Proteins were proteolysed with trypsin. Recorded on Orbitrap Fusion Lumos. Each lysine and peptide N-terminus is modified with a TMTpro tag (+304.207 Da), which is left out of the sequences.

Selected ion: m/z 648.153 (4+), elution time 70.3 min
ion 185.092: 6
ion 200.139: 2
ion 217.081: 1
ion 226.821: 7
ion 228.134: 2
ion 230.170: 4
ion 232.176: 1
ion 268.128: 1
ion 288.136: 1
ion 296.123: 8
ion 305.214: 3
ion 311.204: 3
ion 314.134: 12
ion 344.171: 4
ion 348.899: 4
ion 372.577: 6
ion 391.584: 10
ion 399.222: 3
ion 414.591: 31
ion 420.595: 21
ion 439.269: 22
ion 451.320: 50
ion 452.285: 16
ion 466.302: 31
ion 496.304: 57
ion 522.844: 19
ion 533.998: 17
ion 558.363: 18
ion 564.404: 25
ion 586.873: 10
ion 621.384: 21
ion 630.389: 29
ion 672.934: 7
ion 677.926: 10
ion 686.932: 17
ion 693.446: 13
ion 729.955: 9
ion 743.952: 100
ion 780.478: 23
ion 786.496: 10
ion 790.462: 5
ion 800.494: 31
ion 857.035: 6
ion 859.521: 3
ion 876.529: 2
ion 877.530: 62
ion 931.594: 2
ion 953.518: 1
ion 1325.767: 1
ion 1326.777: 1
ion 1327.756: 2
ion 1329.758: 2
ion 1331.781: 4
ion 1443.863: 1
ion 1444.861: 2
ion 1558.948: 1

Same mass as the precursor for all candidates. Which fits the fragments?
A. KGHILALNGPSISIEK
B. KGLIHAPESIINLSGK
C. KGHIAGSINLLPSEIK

It is C, KGHIAGSINLLPSEIK. b and y ions that find a matching peak: 8 for A, 1 for B and 23 for C.

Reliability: 99%
Labelled peaks:
451.320 y1
564.404 y2
693.446 y3
780.478 y4
877.530 y5
439.269 y5 2+
931.594 b3
466.302 b3 2+
311.204 b3 3+
522.844 b4 2+
348.899 b4 3+
558.363 b5 2+
372.577 b5 3+
586.873 b6 2+
391.584 b6 3+
630.389 b7 2+
420.595 b7 3+
686.932 b8 2+
743.952 b9 2+
496.304 b9 3+
800.494 b10 2+
533.998 b10 3+
857.035 b11 2+
859.521 y5-H2O
621.384 b7-H2O 2+
677.926 b8-H2O 2+
185.092 int(PS)
200.139 int(IN-CO)
217.081 int(SE)
228.134 int(IN)
296.123 int(PSE-H2O)
314.134 int(PSE)
305.214 intact tag